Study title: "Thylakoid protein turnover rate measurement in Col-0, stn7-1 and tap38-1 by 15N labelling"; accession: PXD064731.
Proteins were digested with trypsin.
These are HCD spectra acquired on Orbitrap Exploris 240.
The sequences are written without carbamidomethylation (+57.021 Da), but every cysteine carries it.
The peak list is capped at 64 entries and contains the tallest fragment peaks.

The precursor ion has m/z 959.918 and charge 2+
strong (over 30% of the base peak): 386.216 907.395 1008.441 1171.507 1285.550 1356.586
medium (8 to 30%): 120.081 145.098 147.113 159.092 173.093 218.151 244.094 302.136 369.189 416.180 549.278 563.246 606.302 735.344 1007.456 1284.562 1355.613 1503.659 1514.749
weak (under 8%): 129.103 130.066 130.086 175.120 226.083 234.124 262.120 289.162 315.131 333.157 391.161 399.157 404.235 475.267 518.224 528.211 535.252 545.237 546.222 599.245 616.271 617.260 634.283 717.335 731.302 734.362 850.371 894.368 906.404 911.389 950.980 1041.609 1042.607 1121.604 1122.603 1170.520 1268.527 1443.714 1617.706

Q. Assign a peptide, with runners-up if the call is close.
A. TAENFANYTGDQ(deam)GYPGGR
Est. probability: 98%
Alternative assignments: n/a

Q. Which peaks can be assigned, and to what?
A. {"y1+": 175.120, "y3+": 289.162, "y4+": 386.216, "y5+": 549.278, "y6+": 606.302, "y7+": 735.344, "y8+": 850.371, "y9+": 907.395, "y10+": 1008.441, "y11+": 1171.507, "y12+": 1285.550, "y13+": 1356.586, "y14+": 1503.659, "y15+": 1617.706, "b2+": 173.093, "b3+": 302.136, "b4+": 416.180, "b5+": 563.246, "b6+": 634.283, "b8+": 911.389, "y4-NH3+": 369.189, "y12-NH3+": 1268.527, "b4-NH3+": 399.157, "b5-H2O+": 545.237, "b5-NH3+": 546.222, "b6-H2O+": 616.271, "b6-NH3+": 617.260, "b7-NH3+": 731.302, "b8-NH3+": 894.368, "a2+": 145.098, "a5+": 535.252, "EN-H2O internal": 226.083, "NF-CO internal": 234.124, "EN internal": 244.094, "NF internal": 262.120, "AEN internal": 315.131, "NFA internal": 333.157, "ENF internal": 391.161, "imm F": 120.081}

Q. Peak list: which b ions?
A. b2, b3, b4, b5, b6 and b8.

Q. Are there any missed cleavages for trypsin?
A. None.

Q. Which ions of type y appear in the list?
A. y1, y3, y4, y5, y6, y7, y8, y9, y10, y11, y12, y13, y14 and y15.